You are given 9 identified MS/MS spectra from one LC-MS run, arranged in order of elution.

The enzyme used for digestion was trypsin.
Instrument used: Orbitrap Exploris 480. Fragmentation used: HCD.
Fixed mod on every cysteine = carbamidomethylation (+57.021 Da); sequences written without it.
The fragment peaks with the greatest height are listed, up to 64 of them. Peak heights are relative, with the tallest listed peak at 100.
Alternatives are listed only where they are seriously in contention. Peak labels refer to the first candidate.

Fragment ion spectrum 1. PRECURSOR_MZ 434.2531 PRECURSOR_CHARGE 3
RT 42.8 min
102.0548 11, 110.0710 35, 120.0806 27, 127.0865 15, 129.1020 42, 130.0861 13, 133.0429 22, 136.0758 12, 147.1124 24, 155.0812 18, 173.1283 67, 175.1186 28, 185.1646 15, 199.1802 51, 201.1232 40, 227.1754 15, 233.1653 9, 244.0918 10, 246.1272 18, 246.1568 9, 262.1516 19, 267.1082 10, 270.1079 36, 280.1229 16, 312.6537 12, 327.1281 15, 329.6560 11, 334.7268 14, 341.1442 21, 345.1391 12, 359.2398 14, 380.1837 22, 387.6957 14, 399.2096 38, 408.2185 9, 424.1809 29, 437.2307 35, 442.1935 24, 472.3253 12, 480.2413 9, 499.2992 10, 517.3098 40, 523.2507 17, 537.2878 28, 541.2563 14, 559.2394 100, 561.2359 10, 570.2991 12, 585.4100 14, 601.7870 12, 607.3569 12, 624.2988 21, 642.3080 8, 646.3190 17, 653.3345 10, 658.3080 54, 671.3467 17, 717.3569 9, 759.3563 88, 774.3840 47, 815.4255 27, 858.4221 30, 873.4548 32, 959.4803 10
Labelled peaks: 102.0548 -> imm E | 127.0865 -> b2-NH3^2 | 175.1186 -> y1 | 246.1568 -> y2 | 359.2398 -> y3 | 499.2992 -> y5-H2O | 517.3098 -> y5 | 570.2991 -> b5 | 653.3345 -> b6-H2O | 671.3467 -> b6
Peptide: IRNGETLGTIAR [fairly confident, 90%]; else IITVVGAGGNRDK isolated at M+1 [doubtful, 5%]
Neutral mass: 1299.737 Da | Order not shown by the fragments: I1-E5, G8-T9

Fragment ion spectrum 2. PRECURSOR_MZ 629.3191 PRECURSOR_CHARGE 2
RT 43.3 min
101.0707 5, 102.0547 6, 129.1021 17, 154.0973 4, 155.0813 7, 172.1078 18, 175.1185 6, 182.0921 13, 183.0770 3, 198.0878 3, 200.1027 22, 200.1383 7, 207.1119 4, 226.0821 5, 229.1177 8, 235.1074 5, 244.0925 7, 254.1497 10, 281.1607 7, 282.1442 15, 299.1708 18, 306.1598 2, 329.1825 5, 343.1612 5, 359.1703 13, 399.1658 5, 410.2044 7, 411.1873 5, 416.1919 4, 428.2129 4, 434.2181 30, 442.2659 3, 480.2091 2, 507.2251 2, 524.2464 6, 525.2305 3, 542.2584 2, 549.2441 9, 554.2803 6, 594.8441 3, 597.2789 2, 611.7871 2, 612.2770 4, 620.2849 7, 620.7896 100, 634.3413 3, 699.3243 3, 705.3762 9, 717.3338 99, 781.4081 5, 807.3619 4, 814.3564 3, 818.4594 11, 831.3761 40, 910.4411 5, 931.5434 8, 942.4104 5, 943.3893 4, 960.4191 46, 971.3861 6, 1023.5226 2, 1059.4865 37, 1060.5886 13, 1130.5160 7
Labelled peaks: 101.0707 -> imm Q | 102.0547 -> imm E | 175.1185 -> y1 | 207.1119 -> a2 | 235.1074 -> b2 | 542.2584 -> b10^2 | 554.2803 -> y5 | 781.4081 -> y7 | 910.4411 -> y8 | 1023.5226 -> y9
Peptide: AYLENIGQGHR [fairly confident, 90%]
Neutral mass: 1256.624 Da | Order not shown by the fragments: A1-Y2, N5-I6, G7-H10
Another precursor seems to contribute: QAVENPADGAMR/2 at m/z 629.79, with 200.1027 -> b2 | 299.1708 -> b3 | 306.1598 -> y2 | 428.2129 -> b4 | 434.2181 -> y4 | 549.2441 -> y5 | 620.2849 -> y6 | 717.3338 -> y7 | 831.3761 -> y8 | 960.4191 -> y9 | 1059.4865 -> y10 | 1130.5160 -> y11

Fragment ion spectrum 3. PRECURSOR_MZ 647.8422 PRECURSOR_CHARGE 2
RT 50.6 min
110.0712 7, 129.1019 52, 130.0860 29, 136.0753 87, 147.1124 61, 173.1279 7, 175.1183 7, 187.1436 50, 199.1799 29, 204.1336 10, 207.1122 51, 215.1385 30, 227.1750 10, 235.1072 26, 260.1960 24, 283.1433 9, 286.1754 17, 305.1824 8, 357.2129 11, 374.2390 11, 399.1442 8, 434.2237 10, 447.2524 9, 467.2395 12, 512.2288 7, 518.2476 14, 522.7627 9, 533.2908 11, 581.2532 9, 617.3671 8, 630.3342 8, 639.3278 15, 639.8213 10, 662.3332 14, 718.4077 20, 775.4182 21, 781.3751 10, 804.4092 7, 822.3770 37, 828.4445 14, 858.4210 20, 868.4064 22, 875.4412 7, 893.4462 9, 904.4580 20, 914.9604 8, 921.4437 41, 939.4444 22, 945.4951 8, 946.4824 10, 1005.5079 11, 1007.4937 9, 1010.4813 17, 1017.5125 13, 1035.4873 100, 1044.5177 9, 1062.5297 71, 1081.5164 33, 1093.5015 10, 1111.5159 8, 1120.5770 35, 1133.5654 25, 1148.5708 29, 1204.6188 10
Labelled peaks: 129.1019 -> y1-H2O | 130.0860 -> y1-NH3 | 136.0753 -> imm Y | 147.1124 -> y1 | 260.1960 -> y2 | 283.1433 -> a2 | 357.2129 -> y3-NH3 | 374.2390 -> y3 | 467.2395 -> b3 | 518.2476 -> b8^2 | 639.3278 -> parent-NH3^2 | 822.3770 -> b6 | 828.4445 -> y7 | 893.4462 -> a7 | 921.4437 -> b7 | 1007.4937 -> a8 | 1035.4873 -> b8 | 1120.5770 -> a9 | 1148.5708 -> b9
Peptide: YFRPEEVNIK [confident, 99%]
Neutral mass: 1293.670 Da | Order not shown by the fragments: Y1-R3, P4-E6
Another precursor seems to contribute: YAGTELEVEGTK/2 at m/z 648.82, with 235.1072 -> b2 | 305.1824 -> y3 | 434.2237 -> y4 | 533.2908 -> y5 | 662.3332 -> y6 | 775.4182 -> y7 | 904.4580 -> y8 | 1005.5079 -> y9 | 1062.5297 -> y10 | 1133.5654 -> y11

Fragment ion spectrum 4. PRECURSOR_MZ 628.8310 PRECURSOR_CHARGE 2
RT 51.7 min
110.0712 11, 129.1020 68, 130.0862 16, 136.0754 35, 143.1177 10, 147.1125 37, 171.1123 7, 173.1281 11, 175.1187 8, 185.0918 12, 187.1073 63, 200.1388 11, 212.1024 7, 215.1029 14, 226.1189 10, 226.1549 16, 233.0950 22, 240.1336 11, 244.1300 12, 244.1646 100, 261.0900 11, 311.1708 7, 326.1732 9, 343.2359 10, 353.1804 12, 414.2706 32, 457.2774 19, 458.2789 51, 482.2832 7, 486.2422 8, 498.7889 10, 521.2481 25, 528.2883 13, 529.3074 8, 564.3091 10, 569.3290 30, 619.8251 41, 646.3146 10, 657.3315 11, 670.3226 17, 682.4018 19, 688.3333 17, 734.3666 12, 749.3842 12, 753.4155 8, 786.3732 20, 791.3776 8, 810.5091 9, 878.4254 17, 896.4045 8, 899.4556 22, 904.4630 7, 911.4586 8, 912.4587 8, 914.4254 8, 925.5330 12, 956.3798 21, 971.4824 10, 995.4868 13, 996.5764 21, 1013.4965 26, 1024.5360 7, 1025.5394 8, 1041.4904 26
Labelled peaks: 129.1020 -> y1-H2O | 130.0862 -> y1-NH3 | 147.1125 -> y1 | 226.1549 -> y2-H2O | 233.0950 -> a2 | 244.1646 -> y2 | 261.0900 -> b2 | 326.1732 -> PEV internal | 343.2359 -> y3 | 498.7889 -> y9^2 | 564.3091 -> y10^2 | 569.3290 -> y5 | 619.8251 -> parent-H2O^2 | 670.3226 -> b6-H2O | 688.3333 -> b6 | 810.5091 -> y7 | 914.4254 -> b8 | 925.5330 -> y8 | 995.4868 -> b9-H2O | 996.5764 -> y9 | 1013.4965 -> b9
Peptide: EMADKLPEVPK [confident, 99%]
Neutral mass: 1255.647 Da | Order not shown by the fragments: K5-L6, P7-E8
Another precursor seems to contribute: VGSILEEPQQR/2 at m/z 628.33, with 175.1187 -> y1 | 244.1300 -> b3 | 528.2883 -> y4 | 657.3315 -> y5 | 786.3732 -> y6 | 899.4556 -> y7

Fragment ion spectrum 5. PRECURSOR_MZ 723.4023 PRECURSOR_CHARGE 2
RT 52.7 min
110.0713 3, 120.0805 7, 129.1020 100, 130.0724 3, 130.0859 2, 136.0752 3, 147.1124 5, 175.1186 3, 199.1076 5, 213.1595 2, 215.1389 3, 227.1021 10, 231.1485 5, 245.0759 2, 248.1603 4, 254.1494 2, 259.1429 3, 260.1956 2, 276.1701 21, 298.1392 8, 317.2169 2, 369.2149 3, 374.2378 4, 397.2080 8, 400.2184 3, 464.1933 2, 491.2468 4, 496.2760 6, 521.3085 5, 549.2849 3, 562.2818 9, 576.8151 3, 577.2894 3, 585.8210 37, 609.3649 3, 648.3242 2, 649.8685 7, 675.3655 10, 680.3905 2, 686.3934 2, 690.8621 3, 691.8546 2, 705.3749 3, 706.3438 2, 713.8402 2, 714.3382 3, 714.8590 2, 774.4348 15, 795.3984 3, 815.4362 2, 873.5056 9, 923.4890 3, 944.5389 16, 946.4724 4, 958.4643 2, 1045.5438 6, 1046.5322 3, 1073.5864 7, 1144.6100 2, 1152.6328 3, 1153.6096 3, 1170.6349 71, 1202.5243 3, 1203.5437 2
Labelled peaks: 120.0805 -> imm F | 129.1020 -> y1-H2O | 130.0859 -> y1-NH3 | 147.1124 -> y1 | 199.1076 -> PE-CO internal | 213.1595 -> VI internal | 227.1021 -> PE internal | 248.1603 -> y2 | 259.1429 -> b2-NH3 | 276.1701 -> b2 | 298.1392 -> PEA internal | 397.2080 -> PEAV internal | 491.2468 -> y4 | 496.2760 -> PEAVV internal | 562.2818 -> y5 | 576.8151 -> y11-H2O^2 | 585.8210 -> y11^2 | 649.8685 -> y12^2 | 675.3655 -> y6 | 774.4348 -> y7 | 873.5056 -> y8 | 944.5389 -> y9 | 1073.5864 -> y10 | 1152.6328 -> y11-H2O | 1153.6096 -> y11-NH3 | 1170.6349 -> y11
Peptide: FKPEAVVIANETK [confident, 99%]
Neutral mass: 1444.790 Da | Order not shown by the fragments: N10-E11

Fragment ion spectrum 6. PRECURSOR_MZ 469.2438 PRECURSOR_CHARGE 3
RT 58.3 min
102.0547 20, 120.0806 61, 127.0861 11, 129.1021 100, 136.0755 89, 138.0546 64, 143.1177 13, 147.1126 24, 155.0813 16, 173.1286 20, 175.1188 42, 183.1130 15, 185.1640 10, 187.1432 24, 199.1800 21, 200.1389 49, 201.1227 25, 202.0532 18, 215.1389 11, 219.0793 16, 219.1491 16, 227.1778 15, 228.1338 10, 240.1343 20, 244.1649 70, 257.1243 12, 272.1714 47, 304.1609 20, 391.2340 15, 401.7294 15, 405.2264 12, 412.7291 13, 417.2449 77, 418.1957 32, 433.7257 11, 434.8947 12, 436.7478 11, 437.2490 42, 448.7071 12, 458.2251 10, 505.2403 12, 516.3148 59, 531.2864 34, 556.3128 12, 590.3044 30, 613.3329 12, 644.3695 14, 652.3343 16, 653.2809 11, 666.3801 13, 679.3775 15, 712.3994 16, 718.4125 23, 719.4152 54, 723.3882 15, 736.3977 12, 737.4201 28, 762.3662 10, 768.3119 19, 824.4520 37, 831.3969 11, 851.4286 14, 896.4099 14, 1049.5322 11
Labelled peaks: 102.0547 -> imm E | 120.0806 -> imm F | 175.1188 -> y1 | 201.1227 -> a2 | 304.1609 -> y2 | 531.2864 -> y4 | 644.3695 -> y5 | 762.3662 -> b6 | 1049.5322 -> y8
Peptide: VEKFEELINER [fairly confident, 90%]
Neutral mass: 1404.710 Da | Order not shown by the fragments: V1-K3, F4-E6, I8-N9

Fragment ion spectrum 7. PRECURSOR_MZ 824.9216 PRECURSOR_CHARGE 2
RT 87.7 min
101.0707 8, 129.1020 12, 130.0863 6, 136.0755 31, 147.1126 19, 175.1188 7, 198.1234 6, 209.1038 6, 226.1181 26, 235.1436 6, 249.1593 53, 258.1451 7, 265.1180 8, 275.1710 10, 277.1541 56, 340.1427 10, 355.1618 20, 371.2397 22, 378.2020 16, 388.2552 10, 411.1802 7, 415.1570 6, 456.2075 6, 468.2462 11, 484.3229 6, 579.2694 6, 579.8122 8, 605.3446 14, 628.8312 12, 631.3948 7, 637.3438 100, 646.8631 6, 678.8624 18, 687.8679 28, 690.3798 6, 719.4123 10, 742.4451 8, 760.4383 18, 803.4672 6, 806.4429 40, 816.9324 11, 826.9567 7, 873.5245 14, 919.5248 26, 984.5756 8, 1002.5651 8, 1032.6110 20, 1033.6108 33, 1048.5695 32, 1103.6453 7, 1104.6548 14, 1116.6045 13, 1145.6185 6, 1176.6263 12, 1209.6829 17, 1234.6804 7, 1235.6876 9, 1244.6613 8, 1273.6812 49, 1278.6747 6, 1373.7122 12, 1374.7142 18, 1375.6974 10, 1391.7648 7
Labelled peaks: 101.0707 -> imm Q | 129.1020 -> y1-H2O | 130.0863 -> y1-NH3 | 147.1126 -> y1 | 415.1570 -> b4 | 1032.6110 -> y9 | 1103.6453 -> y10 | 1234.6804 -> y11 | 1235.6876 -> y11+i
Peptide: NGNEMAPITQFVSIK [fairly confident, 90%]
Neutral mass: 1647.829 Da | Order not shown by the fragments: N1-E4, P7-I14

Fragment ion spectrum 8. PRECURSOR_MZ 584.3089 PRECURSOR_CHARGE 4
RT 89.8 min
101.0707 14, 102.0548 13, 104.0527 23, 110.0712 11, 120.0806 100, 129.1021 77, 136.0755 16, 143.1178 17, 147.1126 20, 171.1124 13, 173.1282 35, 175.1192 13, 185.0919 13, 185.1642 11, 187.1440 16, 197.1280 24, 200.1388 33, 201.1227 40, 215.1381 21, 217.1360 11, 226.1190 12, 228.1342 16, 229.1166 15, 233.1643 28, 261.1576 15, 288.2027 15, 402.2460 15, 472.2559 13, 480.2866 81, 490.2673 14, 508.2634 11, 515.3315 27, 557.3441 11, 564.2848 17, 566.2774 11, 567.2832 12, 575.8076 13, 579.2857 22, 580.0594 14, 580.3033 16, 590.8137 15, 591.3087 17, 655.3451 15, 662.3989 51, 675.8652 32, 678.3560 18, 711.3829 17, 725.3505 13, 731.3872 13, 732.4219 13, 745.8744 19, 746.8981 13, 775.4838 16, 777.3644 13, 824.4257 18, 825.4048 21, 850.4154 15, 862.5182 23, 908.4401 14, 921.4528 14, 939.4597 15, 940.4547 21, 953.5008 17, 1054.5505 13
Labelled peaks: 101.0707 -> a1 | 102.0548 -> imm E | 129.1021 -> y1-H2O | 136.0755 -> imm Y | 147.1126 -> y1 | 261.1576 -> y2 | 579.2857 -> y5-NH3 | 580.0594 -> parent-NH3^4 | 580.3033 -> b16^3 | 590.8137 -> y10^2 | 655.3451 -> y18^3 | 675.8652 -> y12^2 | 711.3829 -> y13^2 | 725.3505 -> y6 | 746.8981 -> y14^2 | 824.4257 -> y7 | 825.4048 -> b7-NH3
Peptide: QIEKDLDAAGLLDKVEAYTNK [confident, 99%]
Neutral mass: 2333.206 Da | Order not shown by the fragments: Q1-E3, K4-D7, G10-L11, L12-K14, A17-T19

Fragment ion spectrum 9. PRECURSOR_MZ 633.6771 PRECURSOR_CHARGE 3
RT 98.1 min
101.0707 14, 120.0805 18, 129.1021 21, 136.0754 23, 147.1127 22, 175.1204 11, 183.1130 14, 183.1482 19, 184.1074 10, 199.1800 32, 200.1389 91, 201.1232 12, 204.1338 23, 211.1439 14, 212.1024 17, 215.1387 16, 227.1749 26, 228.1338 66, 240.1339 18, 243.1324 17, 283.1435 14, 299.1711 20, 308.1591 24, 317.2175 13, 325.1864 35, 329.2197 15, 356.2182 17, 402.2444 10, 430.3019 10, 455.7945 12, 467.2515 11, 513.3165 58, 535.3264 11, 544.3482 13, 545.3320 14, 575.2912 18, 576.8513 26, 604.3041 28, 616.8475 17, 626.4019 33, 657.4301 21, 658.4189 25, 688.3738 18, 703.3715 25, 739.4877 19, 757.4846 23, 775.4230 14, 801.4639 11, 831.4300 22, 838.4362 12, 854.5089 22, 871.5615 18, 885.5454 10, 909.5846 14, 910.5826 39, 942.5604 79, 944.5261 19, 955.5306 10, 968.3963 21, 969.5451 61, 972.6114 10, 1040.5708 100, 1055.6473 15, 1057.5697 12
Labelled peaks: 101.0707 -> imm Q | 175.1204 -> y1 | 200.1389 -> a2 | 228.1338 -> b2 | 402.2444 -> y4 | 604.3041 -> y6 | 703.3715 -> y7 | 831.4300 -> y8 | 838.4362 -> b8-H2O
Peptide: VQLDEIGTVLQVSDGVAR [fairly confident, 90%]
Neutral mass: 1898.009 Da | Order not shown by the fragments: V1-Q2, L3-L10, S13-D14, G15-A17
Another precursor seems to contribute: NPIGQVIDILGK/2 at m/z 633.87, with 147.1127 -> y1 | 204.1338 -> y2 | 212.1024 -> b2 | 317.2175 -> y3 | 325.1864 -> b3 | 430.3019 -> y4 | 545.3320 -> y5 | 757.4846 -> y7 | 942.5604 -> y9 | 1055.6473 -> y10